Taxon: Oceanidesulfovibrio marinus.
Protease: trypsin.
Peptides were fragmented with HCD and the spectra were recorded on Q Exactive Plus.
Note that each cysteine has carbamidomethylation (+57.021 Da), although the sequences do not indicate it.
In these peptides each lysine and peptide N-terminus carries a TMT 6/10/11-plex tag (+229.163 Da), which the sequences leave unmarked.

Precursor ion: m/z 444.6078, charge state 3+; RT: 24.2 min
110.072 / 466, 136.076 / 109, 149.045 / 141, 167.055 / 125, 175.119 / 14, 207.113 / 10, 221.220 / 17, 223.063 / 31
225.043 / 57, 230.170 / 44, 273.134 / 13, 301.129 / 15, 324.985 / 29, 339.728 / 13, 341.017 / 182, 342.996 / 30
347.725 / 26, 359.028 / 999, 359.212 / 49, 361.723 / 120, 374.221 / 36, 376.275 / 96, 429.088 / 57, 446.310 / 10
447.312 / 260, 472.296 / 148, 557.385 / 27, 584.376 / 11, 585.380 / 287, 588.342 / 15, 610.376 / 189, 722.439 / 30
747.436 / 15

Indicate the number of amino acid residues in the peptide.
Residues: 7.

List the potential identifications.
EIIHYAK 99%

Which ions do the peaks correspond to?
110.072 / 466 H immonium, 136.076 / 109 Y immonium, 149.045 / 141 unassigned, 167.055 / 125 unassigned, 175.119 / 14 unassigned, 207.113 / 10 unassigned, 221.220 / 17 unassigned, 223.063 / 31 unassigned
225.043 / 57 unassigned, 230.170 / 44 tag ion, 273.134 / 13 internal-HY-CO, 301.129 / 15 internal-HY, 324.985 / 29 unassigned, 339.728 / 13 unassigned, 341.017 / 182 unassigned, 342.996 / 30 unassigned
347.725 / 26 unassigned, 359.028 / 999 unassigned, 359.212 / 49 b1, 361.723 / 120 b4++, 374.221 / 36 y4++, 376.275 / 96 y1, 429.088 / 57 unassigned, 446.310 / 10 unassigned
447.312 / 260 y2, 472.296 / 148 b2, 557.385 / 27 a3, 584.376 / 11 unassigned, 585.380 / 287 b3, 588.342 / 15 unassigned, 610.376 / 189 y3, 722.439 / 30 b4
747.436 / 15 y4

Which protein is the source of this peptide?
Aliphatic sulfonate ABC transporter substrate-binding protein (E8L03_00975, A0ABX6NAG7), residues 92 to 98; the same sequence is also encoded elsewhere (other genes: 1).

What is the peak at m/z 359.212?
The peak at m/z 359.212 is the ion b1, which here means the first residue (E), charge 1+.

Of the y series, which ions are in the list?
y1, y2, y3 and y4.

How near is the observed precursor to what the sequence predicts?
The theoretical m/z is 444.6078, which gives an error of +0.1 ppm.